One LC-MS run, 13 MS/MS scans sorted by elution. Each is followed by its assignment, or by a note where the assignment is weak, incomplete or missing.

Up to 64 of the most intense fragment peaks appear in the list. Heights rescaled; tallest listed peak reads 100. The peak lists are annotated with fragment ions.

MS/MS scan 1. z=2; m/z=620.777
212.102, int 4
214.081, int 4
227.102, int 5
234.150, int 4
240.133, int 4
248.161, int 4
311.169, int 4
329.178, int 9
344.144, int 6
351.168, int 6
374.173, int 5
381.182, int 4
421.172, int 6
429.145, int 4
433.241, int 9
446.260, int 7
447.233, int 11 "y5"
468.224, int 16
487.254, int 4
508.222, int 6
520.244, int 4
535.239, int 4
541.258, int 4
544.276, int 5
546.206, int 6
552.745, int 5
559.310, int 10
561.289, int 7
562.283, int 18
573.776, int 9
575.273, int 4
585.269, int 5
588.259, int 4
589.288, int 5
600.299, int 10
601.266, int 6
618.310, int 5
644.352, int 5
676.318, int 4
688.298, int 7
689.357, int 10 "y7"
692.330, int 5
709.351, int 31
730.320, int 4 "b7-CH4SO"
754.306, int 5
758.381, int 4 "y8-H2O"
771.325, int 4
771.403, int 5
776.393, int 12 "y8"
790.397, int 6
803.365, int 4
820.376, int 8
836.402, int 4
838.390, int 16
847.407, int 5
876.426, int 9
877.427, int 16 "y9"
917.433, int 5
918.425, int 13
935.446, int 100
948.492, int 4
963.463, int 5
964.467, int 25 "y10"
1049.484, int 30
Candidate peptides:
1. EM[+15.9949]STSELSGGAR	0.90
Calculated mass: 1239.5401 Da

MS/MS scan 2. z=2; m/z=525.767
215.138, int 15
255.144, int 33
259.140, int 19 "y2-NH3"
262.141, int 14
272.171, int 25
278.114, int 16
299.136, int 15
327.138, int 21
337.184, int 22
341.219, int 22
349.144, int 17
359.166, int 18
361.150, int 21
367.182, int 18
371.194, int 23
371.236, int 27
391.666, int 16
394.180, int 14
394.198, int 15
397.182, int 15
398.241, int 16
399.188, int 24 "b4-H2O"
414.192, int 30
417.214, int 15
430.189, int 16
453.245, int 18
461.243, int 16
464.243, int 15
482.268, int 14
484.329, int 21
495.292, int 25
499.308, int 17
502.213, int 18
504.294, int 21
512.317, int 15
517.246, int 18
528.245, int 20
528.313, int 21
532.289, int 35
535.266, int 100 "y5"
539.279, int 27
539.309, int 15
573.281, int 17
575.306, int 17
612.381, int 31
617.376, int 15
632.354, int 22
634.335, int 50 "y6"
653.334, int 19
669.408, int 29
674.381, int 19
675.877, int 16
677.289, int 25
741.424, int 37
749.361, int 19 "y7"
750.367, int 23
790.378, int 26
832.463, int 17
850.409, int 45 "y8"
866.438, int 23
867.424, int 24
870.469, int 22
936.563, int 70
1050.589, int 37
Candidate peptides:
1. SLTDVGAMTR	0.99
Calculated mass: 1049.5175 Da
Looks chimeric with: FNLSQQIDHPGPPK [z=3] - y3 at 341.219, y4 at 398.241, y5 at 495.292, y6 at 632.354

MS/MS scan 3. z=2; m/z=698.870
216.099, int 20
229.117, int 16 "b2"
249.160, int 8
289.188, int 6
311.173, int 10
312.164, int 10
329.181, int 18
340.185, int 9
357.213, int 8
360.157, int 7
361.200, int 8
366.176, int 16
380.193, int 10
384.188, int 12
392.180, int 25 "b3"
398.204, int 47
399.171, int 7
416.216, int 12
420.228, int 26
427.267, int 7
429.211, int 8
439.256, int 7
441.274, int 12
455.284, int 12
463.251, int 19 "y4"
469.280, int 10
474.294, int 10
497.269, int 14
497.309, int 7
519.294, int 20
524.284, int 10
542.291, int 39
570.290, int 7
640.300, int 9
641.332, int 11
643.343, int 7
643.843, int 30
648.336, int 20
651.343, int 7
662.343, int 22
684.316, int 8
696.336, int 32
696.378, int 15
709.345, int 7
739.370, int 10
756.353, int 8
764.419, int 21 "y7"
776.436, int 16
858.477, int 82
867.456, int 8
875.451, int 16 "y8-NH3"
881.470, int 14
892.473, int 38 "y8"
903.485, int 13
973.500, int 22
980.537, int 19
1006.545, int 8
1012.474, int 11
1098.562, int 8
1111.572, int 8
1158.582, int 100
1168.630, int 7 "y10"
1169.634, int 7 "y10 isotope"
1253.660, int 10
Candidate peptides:
1. VEYIQSTLTSQK	0.90
Calculated mass: 1395.7246 Da

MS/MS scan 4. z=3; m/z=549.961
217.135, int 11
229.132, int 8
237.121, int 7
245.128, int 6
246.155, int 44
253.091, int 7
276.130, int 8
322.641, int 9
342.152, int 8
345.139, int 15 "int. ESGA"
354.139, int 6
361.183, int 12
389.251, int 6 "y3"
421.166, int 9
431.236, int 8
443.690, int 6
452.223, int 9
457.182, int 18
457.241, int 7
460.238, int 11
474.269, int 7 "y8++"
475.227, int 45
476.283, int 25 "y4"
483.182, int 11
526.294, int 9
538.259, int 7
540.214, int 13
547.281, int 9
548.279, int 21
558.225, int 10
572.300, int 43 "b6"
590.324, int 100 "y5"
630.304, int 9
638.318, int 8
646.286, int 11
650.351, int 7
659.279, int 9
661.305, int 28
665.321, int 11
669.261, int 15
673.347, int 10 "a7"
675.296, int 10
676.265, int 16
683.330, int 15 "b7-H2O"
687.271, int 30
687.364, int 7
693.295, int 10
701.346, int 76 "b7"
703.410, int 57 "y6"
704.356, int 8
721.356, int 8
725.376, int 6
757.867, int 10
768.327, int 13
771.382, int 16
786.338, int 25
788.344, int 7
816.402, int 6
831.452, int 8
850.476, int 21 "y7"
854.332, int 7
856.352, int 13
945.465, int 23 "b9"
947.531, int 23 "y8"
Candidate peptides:
1. KVESGAEPFINSTLR	0.99
Calculated mass: 1646.8628 Da

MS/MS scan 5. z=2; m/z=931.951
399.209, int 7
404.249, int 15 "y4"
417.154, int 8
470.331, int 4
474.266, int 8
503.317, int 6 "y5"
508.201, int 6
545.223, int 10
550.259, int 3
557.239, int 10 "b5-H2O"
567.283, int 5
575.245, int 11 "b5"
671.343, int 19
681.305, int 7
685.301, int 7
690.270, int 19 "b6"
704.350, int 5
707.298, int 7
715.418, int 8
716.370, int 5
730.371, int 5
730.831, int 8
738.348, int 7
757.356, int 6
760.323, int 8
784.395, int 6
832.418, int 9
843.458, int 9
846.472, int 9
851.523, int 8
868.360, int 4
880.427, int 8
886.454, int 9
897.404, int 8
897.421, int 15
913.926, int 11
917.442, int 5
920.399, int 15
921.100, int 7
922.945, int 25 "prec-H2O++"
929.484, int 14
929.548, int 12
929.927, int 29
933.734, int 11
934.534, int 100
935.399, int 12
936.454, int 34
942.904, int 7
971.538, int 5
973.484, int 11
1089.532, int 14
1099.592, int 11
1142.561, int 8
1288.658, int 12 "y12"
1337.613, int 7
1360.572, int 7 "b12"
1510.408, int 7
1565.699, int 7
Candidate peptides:
1. EAMKDDHDAFTVVIGSK	0.90
Calculated mass: 1861.8880 Da

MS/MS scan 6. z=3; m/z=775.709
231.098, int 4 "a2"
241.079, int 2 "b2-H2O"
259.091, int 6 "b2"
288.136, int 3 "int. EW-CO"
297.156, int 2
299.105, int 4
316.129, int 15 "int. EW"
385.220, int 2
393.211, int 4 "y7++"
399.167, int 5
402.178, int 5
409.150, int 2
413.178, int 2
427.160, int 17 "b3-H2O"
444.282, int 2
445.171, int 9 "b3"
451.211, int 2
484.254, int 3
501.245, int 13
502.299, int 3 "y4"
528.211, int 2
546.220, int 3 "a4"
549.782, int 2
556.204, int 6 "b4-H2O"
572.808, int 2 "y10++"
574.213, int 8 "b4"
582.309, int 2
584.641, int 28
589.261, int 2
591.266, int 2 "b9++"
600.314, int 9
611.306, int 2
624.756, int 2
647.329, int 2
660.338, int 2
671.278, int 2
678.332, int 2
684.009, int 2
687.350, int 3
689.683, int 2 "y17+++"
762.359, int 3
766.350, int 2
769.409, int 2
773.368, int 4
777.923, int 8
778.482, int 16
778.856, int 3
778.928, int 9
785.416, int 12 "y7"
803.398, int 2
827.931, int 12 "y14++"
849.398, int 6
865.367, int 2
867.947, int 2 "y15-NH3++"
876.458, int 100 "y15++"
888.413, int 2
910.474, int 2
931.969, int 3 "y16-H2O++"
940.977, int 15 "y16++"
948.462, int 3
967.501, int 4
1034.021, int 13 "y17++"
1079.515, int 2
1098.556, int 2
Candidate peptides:
1. EEWEPPQERPYVPGENLQK	0.90
Calculated mass: 2324.1073 Da

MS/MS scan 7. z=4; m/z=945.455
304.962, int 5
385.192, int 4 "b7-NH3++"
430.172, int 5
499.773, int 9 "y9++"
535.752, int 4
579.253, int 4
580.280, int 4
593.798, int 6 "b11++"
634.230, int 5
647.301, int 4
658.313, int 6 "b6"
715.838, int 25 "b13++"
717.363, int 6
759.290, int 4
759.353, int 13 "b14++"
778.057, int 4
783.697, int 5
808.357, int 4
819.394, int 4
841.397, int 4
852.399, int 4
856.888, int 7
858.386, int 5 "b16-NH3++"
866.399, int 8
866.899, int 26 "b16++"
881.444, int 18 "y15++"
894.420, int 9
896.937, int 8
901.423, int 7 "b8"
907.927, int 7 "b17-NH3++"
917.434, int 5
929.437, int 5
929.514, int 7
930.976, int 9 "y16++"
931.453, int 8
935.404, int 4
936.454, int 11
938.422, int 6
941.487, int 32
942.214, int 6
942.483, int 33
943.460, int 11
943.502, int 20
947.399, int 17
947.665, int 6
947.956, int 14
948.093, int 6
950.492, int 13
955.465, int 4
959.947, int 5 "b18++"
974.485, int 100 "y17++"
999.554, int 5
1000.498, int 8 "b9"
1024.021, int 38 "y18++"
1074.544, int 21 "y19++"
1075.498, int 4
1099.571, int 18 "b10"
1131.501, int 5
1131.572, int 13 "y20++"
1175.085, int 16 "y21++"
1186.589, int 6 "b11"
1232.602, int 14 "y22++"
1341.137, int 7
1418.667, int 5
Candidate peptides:
1. LAETQDKDVVSEDSNTVSVYNQWTAPQTSGQRPK	0.90
Calculated mass: 3777.8082 Da

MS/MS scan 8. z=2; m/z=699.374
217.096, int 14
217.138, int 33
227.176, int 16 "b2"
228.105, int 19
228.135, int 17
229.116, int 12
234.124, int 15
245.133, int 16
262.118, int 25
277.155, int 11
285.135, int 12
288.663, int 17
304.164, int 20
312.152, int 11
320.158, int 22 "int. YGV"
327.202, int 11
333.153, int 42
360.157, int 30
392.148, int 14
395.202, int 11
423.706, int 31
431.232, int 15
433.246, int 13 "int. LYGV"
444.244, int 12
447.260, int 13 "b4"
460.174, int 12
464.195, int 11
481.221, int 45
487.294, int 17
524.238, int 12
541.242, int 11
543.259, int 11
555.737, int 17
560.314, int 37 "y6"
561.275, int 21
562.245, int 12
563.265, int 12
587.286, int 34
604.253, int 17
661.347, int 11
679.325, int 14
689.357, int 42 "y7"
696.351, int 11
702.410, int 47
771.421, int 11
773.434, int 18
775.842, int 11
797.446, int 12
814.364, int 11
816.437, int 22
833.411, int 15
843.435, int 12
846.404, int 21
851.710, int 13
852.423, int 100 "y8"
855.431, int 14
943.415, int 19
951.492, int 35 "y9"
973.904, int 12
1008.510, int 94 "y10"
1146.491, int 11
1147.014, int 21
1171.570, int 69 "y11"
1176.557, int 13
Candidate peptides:
1. LLYGVYEATVGGR	0.99
Calculated mass: 1396.7351 Da

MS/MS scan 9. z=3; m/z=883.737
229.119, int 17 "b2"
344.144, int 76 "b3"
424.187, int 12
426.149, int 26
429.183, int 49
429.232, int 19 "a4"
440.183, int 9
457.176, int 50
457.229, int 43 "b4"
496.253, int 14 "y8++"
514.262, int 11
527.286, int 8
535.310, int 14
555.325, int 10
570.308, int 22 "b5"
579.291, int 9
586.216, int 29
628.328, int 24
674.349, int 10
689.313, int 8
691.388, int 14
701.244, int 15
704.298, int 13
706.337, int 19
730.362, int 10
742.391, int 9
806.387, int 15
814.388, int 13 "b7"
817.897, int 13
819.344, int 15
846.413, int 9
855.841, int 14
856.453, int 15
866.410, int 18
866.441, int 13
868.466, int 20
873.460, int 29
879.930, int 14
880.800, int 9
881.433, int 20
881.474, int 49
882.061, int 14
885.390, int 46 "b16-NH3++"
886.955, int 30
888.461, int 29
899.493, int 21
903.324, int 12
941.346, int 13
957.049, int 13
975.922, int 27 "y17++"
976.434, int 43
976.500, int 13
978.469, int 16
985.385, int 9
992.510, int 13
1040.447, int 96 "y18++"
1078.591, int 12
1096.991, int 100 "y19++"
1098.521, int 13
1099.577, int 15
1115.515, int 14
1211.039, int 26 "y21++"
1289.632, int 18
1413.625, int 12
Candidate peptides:
1. DIDILEDEGDEDEVAKPEEFDVK	0.90
Calculated mass: 2648.1865 Da

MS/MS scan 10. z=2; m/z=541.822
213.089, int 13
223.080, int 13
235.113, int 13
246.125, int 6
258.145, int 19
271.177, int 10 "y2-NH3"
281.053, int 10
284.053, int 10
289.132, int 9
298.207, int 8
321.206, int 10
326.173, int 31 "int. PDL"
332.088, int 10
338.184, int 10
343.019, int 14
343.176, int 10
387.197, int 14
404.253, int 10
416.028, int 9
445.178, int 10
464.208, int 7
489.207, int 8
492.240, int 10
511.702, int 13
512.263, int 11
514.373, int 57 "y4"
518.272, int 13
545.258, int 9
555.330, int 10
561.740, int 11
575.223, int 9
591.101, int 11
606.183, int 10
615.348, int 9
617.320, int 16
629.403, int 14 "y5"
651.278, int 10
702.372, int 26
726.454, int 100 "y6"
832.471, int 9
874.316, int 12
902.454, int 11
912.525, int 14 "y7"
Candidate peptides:
1. GIWPDLLIR	0.99
Calculated mass: 1081.6284 Da

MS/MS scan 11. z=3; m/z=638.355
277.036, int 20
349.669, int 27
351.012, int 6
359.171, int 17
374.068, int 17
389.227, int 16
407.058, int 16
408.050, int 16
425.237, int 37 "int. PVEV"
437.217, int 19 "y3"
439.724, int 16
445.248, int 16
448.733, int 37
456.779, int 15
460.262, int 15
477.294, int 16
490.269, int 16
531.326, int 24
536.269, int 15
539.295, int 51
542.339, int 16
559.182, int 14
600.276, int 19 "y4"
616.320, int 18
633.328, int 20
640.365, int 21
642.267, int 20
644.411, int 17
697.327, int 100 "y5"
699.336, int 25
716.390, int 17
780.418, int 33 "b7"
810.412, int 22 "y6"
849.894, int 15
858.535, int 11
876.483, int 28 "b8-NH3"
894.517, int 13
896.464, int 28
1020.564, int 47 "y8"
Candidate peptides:
1. NLQPVEVLPLLPYFDR	0.90
Calculated mass: 1912.0458 Da

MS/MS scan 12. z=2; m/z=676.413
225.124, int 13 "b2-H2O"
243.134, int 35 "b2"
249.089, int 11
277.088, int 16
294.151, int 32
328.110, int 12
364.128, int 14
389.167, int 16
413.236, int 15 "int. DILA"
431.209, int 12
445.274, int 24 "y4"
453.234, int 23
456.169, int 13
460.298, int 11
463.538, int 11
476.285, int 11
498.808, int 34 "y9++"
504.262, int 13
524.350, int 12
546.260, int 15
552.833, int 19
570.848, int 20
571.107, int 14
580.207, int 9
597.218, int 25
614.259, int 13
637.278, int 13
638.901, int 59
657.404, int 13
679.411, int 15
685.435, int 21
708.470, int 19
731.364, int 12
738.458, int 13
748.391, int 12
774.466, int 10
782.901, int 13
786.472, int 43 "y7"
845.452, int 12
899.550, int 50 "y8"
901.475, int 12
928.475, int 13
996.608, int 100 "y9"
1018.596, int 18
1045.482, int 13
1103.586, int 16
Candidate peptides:
1. ELLPLLDILANK	0.90
Calculated mass: 1350.8123 Da

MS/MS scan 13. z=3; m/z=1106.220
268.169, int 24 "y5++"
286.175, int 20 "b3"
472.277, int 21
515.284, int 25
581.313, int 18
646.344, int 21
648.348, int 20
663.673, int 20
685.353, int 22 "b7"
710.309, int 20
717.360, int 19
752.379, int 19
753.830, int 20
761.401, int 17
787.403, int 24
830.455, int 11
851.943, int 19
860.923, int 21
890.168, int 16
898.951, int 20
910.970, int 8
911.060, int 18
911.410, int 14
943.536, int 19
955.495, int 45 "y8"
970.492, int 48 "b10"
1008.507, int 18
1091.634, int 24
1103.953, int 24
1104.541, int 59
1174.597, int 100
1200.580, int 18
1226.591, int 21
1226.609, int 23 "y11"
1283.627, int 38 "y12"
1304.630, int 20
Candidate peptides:
1. VSVPSQSGDLPLQTLYNSFGGDVYAWAFVAK	0.60

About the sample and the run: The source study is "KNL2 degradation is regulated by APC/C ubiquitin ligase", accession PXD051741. Source organism: Arabidopsis thaliana. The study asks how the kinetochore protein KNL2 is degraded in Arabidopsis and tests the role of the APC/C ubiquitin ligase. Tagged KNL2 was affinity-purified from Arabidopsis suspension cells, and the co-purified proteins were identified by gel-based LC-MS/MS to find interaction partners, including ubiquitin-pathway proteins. Experimental condition: extract: IgG bead affinity purification, in-gel tryptic digest. Protein cleavage by trypsin. Acquired on maXis.